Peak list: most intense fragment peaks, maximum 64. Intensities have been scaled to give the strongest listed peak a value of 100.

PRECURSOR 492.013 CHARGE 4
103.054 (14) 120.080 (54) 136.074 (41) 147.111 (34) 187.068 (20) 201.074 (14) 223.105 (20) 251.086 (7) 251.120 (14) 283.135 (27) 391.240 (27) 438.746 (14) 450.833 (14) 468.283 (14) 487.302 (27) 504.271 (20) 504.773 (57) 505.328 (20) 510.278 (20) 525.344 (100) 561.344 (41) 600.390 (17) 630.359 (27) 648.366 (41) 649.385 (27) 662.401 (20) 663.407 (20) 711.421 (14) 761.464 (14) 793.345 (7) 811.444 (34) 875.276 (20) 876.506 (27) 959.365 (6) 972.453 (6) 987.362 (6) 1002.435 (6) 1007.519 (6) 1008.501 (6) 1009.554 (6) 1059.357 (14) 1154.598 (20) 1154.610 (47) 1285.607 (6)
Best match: KYVLGSYFMDVHPPLAK
Match confidence: 0.99
Modifications: none
Matched intensity: 53%
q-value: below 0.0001
Precursor neutral mass: 1964.023 Da
Residues the ladder does not order: K1-V3, L4-G5, P13-A16
Interpreted peaks:
103.054 (14)(?) 120.080 (54)(imm F) 136.074 (41)(imm Y) 147.111 (34)(y1) 187.068 (20)(?) 201.074 (14)(?) 223.105 (20)(?) 251.086 (7)(?) 251.120 (14)(?) 283.135 (27)(?) 391.240 (27)(b3) 438.746 (14)(y8++) 450.833 (14)(?) 468.283 (14)(?) 487.302 (27)(?) 504.271 (20)(y9++) 504.773 (57)(?) 505.328 (20)(?) 510.278 (20)(?) 525.344 (100)(y5) 561.344 (41)(b5) 600.390 (17)(?) 630.359 (27)(b6-H2O) 648.366 (41)(b6) 649.385 (27)(?) 662.401 (20)(y6) 663.407 (20)(?) 711.421 (14)(?) 761.464 (14)(y7) 793.345 (7)(?) 811.444 (34)(b7) 875.276 (20)(?) 876.506 (27)(y8) 959.365 (6)(?) 972.453 (6)(?) 987.362 (6)(?) 1002.435 (6)(?) 1007.519 (6)(y9) 1008.501 (6)(?) 1009.554 (6)(?) 1059.357 (14)(?) 1154.598 (20)(y10) 1154.610 (47)(?) 1285.607 (6)(b11-H2O)

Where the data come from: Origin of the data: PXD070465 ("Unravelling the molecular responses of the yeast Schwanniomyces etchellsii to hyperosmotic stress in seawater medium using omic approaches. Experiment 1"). Experimental condition: organism: Schwanniomyces etchellsii; strain: CECT 11406; material: yeast cells. Cleavage enzyme: trypsin. Data were collected on TripleTOF 6600+.